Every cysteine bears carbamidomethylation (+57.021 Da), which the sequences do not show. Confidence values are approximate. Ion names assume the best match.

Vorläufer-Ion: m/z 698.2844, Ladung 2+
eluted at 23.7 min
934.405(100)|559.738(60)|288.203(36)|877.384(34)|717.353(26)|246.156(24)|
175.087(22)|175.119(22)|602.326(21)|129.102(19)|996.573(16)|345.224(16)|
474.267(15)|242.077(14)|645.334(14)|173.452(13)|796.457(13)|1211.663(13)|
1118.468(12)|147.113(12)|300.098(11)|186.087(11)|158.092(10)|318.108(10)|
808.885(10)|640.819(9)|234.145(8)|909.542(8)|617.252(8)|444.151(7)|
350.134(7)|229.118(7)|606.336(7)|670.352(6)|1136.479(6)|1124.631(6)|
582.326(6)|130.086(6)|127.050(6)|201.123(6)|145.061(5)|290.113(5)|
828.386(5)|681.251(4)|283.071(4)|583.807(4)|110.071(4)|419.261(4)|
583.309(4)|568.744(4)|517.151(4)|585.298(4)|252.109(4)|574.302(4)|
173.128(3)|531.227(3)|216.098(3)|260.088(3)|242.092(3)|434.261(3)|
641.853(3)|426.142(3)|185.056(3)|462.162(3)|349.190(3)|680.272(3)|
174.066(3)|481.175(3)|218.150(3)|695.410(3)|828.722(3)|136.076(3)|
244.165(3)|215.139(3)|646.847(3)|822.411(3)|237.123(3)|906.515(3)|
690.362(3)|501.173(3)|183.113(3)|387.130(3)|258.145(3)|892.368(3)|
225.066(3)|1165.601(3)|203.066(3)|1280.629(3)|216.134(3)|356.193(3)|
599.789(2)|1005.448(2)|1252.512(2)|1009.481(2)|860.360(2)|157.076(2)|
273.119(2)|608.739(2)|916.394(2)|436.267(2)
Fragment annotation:
y8: 934.41
y9-18^2+: 559.74
y7: 877.38
y6: 717.35
y2: 246.16
y1: 175.12
y5: 602.33
y3: 345.22
y4: 474.27
b3-18: 242.08
y9-18: 1118.47
y1-17: 158.09
internal DW[Oxidation]: 318.11
y10-18^2+: 617.25
b4-18: 444.15
internal EV: 229.12
y9: 1136.48
b2-18: 127.05
internal EV-28: 201.12
b2: 145.06
internal DW[Oxidation]-28: 290.11
y9^2+: 568.74
y5-17: 585.30
b3: 260.09
internal SD-18: 185.06
b4: 462.16
b5-18: 501.17
internal SD: 203.07
y7-17: 860.36
y8-18: 916.39
Ranked matches:
1. GSDW[Oxidation]GCDQEVAR: fairly high, 90%
Modifications: oxidation on W4 | Molecular formula: C55H82N18O23S | Calculated mass: 1394.5521 Da | Precursor error: +1.5 ppm | Intensity explained: 52% | Bonds covered: 10 of 11 | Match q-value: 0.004 | Protein: Fumarate reductase flavoprotein subunit (frdA, A0AA86AJI6) | Species: Sulfurospirillum multivorans | Residues the ladder does not order: G1-S2

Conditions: Species listed for the study: Sulfurospirillum multivorans and Sulfurospirillum cavolei NBRC 109482. Sample details: material: cells; extract: crude extract, short SDS gel cleanup. Protein digestion was performed with trypsin. How were the spectra acquired? On Orbitrap Fusion, using HCD.